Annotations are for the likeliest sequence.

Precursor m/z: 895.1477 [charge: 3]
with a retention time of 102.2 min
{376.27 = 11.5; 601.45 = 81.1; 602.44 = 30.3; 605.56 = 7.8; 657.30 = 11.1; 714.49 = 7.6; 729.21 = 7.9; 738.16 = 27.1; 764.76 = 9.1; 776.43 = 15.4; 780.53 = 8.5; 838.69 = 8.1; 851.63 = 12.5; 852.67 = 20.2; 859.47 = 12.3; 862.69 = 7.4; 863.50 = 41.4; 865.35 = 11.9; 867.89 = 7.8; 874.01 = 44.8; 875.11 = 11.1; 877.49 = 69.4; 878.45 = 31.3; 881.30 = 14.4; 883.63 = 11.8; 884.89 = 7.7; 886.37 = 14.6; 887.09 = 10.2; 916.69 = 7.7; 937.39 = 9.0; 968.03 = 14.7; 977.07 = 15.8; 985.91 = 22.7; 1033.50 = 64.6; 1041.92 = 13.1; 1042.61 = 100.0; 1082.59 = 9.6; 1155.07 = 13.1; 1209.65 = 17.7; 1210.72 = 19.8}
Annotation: 376.27: y1 +K(+229.16), 601.45: y3 +PQ, 714.49: y4 +L, 916.69: y6 +TT, 881.30: b5, 1209.65: b8 +AEQ, 605.56: b8++, 884.89: b13++, 985.91: b15++ +TT, 1041.92: b16++ +L, 1155.07: b18++ +PQ, 863.50: b5-H2O, 738.16: y11++ or b11-H2O++, 1033.50: b16-H2O++ or b16-NH3++, 602.44: y3 isotope
Proposed sequence: (+229.16)-HTVWQAEQPVSQM(+15.99)TTLPQK(+229.16) [probable]
PTMs: a TMT 6/10/11-plex tag on the N-terminus, oxidation on M13 and a TMT 6/10/11-plex tag on K19
Chemical formula: C113[13C]8H193N29[15N]2O35S
Mass error: +0.3 ppm

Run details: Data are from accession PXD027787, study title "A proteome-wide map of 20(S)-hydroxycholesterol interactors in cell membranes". The sample originates from Mus musculus. Proteolysis: trypsin. Dissociation method: CID. Fragments were measured at unit resolution, so match them within 0.5 m/z.